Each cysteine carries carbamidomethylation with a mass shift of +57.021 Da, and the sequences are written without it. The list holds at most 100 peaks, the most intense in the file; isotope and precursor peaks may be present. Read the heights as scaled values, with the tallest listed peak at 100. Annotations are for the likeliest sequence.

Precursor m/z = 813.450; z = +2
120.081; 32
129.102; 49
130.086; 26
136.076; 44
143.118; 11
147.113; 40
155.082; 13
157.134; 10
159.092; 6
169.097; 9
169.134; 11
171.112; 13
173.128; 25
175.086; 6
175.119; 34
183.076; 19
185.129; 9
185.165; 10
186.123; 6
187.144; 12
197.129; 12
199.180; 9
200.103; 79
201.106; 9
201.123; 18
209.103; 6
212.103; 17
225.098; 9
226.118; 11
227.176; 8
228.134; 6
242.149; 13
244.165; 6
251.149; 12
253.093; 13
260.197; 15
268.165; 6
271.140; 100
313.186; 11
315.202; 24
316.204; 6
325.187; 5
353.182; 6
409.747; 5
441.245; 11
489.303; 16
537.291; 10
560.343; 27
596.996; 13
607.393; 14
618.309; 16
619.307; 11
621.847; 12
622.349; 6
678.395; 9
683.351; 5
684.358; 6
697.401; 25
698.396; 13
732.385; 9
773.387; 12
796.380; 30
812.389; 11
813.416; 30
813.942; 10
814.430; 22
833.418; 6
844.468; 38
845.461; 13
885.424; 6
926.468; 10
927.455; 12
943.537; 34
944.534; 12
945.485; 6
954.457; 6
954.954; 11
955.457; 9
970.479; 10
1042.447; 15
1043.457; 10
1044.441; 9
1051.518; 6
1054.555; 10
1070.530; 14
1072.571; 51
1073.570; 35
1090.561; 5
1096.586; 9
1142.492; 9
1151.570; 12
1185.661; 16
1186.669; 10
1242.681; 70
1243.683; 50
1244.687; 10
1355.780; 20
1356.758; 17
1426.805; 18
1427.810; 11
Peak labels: {"147.113": "y1 +K", "260.197": "y2 +L", "489.303": "y5 +GTA", "560.343": "y6 +A", "697.401": "y7 +H", "844.468": "y8 +F", "943.537": "y9 +V", "1072.571": "y10 +E", "1185.661": "y11 +L", "1242.681": "y12 +G", "621.847": "y12^2", "1355.780": "y13 +L", "678.395": "y13^2", "1426.805": "y14 +A", "200.103": "b2 +AQ", "271.140": "b3 +A", "441.245": "b5 +LG", "129.102": "y1-H2O", "130.086": "y1-NH3", "183.076": "b2-NH3", "143.118": "int(LG-CO)", "157.134": "int(AL-CO)", "171.112": "int(LG)", "185.129": "int(AL)", "209.103": "int(HA)", "242.149": "int(ALG)", "313.186": "int(QAL)", "120.081": "imm(F)", "201.106": "b2 M+1", "622.349": "y12^2 M+1", "944.534": "y9 M+1", "1073.570": "y10 M+1", "1186.669": "y11 M+1", "1243.683": "y12 M+1", "1244.687": "y12 M+2", "1427.810": "y14 M+1"}
Best match: AQALGLEVFHAGTALK [0.99]
Chemical formula: C74H120N20O21
Share of listed intensity explained: 55%
Bond coverage: 12 of 15
Neutral mass: 1624.885 Da
Order not shown by the fragments: A1-Q2, G12-A14

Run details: In terms of species, the sample is from Homo sapiens. Experimental condition: run type: fraction series; strain: HEK293; material: cells; dose: 250 µg peptide; fraction: 06. Fragmentation: HCD.